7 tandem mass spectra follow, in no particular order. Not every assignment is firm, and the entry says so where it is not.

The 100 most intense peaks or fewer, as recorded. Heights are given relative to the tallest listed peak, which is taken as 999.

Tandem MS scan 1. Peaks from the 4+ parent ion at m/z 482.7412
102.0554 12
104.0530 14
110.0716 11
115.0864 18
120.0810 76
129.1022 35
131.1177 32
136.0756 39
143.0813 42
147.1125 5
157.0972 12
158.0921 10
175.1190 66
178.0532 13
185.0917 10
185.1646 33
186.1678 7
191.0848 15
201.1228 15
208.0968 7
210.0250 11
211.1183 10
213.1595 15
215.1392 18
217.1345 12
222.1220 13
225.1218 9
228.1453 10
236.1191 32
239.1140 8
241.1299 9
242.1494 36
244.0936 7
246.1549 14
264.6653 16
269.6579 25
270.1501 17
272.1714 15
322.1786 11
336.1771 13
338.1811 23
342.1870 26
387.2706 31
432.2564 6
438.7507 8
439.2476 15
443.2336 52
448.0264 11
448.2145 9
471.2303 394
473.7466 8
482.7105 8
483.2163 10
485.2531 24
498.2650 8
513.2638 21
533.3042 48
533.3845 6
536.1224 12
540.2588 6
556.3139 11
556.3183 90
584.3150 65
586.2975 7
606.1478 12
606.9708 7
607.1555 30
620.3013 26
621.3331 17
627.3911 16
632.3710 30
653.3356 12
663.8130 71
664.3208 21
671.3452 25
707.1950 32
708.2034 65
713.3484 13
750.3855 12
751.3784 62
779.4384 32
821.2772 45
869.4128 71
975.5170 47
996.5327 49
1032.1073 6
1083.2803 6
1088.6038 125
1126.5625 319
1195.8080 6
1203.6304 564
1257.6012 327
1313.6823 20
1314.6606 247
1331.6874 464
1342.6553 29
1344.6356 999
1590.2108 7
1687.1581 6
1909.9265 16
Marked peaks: y1 (175.1190) | y2 (338.1811) | y3 (485.2531) | y4 (586.2975) | y7 (869.4128) | y8++ (513.2638) | y9 (1126.5625) | y10 (1257.6012) | y11 (1344.6356) | b2 (228.1453) | b3 (342.1870) | b4 (471.2303) | b4++ (236.1191) | b5 (584.3150) | b6 (671.3452) | b6++ (336.1771) | b12 (1342.6553) | y1-NH3 (158.0921) | y10-H2O++ (620.3013) | y11-H2O++ (663.8130) | b2-NH3 (211.1183) | b6-H2O (653.3356) | b13-H2O++ (713.3484) | a4 (443.2336) | a5 (556.3183) | a12 (1314.6606) | int. LS (201.1228) | int. NE (244.0936) | imm. E (102.0554) | imm. M (104.0530) | imm. F (120.0810) | imm. Y (136.0756) | y11-H2O++ isotope (664.3208)
Top candidate: ARNELSMTRPGETFYR
Probability: 0.99
Error: -0.7 ppm
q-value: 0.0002
From protein: Cell division protein FtsB (ftsB, P0A6S6)

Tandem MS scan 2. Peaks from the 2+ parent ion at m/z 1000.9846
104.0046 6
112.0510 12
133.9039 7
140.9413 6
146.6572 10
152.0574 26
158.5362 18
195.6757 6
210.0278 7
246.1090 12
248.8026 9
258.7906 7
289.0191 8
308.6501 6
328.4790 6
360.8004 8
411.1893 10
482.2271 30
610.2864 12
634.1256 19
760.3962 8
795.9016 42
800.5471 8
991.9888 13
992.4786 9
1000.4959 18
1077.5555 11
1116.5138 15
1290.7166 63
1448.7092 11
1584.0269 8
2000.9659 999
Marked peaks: y10 (1116.5138) | y13 (1448.7092) | y15++ (795.9016) | b4 (411.1893) | b5 (482.2271) | b7 (610.2864) | precursor-H2O++ (991.9888) | precursor (2000.9659)
Top candidate: (-17.03)-QALDAAGFKDTAIMSYSTK
Probability: 0.90
Error: -0.7 ppm
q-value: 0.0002
From protein: Delta-aminolevulinic acid dehydratase (hemB, P0ACB2)

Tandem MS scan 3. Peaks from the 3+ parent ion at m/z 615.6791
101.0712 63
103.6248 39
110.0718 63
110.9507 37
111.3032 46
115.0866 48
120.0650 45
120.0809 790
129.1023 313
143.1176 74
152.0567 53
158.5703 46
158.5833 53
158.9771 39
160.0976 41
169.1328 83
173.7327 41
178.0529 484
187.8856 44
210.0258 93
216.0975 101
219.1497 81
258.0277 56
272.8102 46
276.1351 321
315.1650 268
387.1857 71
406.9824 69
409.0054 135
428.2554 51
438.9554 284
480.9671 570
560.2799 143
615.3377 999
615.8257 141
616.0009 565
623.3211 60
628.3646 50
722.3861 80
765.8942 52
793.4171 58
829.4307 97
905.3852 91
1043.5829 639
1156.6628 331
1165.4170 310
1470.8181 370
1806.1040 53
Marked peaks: y11 (1043.5829) | y12 (1156.6628) | y13++ (628.3646) | y15 (1470.8181) | b3 (276.1351) | b17++ (793.4171) | y1-H2O (129.1023) | a2 (101.0712) | int. VSQ (315.1650) | imm. F (120.0809)
Top candidate: GAFVSQVLPNSSAAKAGIK
Probability: 0.90
Error: -0.1 ppm
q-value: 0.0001
From protein: Periplasmic serine endoprotease DegP (degP, P0C0V1)

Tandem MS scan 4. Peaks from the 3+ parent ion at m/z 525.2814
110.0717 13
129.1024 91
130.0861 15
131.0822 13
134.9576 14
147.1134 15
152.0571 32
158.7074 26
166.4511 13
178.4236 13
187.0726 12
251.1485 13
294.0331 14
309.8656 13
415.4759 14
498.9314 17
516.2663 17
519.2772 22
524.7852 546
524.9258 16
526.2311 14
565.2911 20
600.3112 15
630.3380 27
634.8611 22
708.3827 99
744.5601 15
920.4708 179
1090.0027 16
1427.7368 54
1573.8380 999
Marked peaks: y1 (147.1134) | y11++ (630.3380) | y13++ (708.3827) | b12++ (600.3112) | b14 (1427.7368) | y1-H2O (129.1024) | y1-NH3 (130.0861) | a2 (131.0822) | precursor-H2O+++ (519.2772) | precursor (1573.8380)
Top candidate: GTGVGGRLTREDVEK
Probability: 0.90
Error: +0.2 ppm
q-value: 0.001
From protein: Dihydrolipoyllysine-residue succinyltransferase component of 2-oxoglutarate dehydrogenase complex (sucB, P0AFG7)

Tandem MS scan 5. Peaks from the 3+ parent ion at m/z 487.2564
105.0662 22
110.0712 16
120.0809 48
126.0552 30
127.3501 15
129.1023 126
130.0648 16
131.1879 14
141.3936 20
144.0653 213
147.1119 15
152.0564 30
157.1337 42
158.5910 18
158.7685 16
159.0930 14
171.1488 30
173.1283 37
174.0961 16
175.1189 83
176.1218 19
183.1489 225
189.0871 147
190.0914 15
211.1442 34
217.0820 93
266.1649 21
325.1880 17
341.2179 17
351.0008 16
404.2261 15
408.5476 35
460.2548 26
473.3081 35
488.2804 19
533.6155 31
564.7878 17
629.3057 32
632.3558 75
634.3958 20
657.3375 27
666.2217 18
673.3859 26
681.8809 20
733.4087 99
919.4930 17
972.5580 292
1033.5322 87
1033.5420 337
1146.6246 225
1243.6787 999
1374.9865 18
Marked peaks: y1 (175.1189) | y4++ (266.1649) | y7 (919.4930) | y7++ (460.2548) | y8 (1033.5420) | y9 (1146.6246) | y10 (1243.6787) | b2 (217.0820) | a2 (189.0871) | int. PI-CO (183.1489) | int. PI (211.1442) | int. PIN (325.1880) | y1 isotope (176.1218) | a2 isotope (190.0914)
Top candidate: DTPINWTTKVER
Probability: 0.99
Error: +0.5 ppm
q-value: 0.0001
From protein: Probable L,D-transpeptidase YbiS (ybiS, P0AAY0)

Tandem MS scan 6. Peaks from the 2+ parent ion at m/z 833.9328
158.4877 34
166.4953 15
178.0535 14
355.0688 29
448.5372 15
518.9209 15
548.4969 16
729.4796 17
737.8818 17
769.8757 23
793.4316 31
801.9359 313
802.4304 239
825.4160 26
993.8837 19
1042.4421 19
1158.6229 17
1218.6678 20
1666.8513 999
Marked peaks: y10 (1158.6229) | precursor-CH4SO++ (801.9359) | precursor-NH3++ (825.4160) | precursor (1666.8513) | precursor-CH4SO++ isotope (802.4304)
Top candidate: M(+15.99)FTINAEVRKEQGK
Probability: 0.60

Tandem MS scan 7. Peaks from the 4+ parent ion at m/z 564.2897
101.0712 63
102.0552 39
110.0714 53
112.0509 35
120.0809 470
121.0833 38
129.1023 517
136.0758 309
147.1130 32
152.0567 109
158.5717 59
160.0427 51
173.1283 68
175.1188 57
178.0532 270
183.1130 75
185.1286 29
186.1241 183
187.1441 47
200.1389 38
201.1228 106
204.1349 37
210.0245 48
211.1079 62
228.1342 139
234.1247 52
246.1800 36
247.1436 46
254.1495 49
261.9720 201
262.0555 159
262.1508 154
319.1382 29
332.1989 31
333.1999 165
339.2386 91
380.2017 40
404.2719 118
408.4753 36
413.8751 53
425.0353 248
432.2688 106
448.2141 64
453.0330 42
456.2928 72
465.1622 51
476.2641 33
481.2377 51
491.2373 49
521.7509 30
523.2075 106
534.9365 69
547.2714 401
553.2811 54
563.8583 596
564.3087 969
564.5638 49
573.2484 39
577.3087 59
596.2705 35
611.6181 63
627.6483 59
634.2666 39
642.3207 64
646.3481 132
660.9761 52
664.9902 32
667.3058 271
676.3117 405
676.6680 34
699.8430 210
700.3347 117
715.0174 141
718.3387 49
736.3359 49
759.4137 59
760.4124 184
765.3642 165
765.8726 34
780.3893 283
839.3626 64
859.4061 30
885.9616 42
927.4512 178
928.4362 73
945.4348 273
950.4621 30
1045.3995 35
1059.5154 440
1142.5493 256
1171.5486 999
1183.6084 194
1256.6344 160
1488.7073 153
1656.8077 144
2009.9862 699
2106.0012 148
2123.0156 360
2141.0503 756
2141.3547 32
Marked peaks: y1 (147.1130) | y2 (204.1349) | y4 (481.2377) | y5 (596.2705) | y6 (667.3058) | y7 (780.3893) | y8 (927.4512) | y11 (1183.6084) | y13++ (700.3347) | y15 (1656.8077) | y19 (2141.0503) | b2 (228.1342) | b10 (1142.5493) | y1-H2O (129.1023) | y2-H2O (186.1241) | y18-NH3 (2009.9862) | y19-H2O (2123.0156) | b2-NH3 (211.1079) | a2 (200.1389) | int. FLA (332.1989) | imm. Q (101.0712) | imm. E (102.0552) | imm. F (120.0809) | imm. Y (136.0758) | imm. F isotope (121.0833)
Top candidate: LNQEIKESEAGKFLADNYGK
Probability: 0.99
Error: +0.9 ppm
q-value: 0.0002
From protein: Ribonuclease I (rna, P21338)

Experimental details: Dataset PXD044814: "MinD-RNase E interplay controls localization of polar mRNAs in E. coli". The biological source of the sample is Escherichia coli. The study asks which proteins localize E. coli mRNAs to the cell poles. Polar transcripts tagged with MS2 binding sites, or an untagged binding-site control, were expressed in a minicell-producing strain. Proteins bound to MS2-GFP were pulled down from purified minicells with anti-GFP and identified by LC-MS/MS. Digest: trypsin. Recorded on Q Exactive Plus. Charge deconvolution was applied to those fragments whose charge was readable.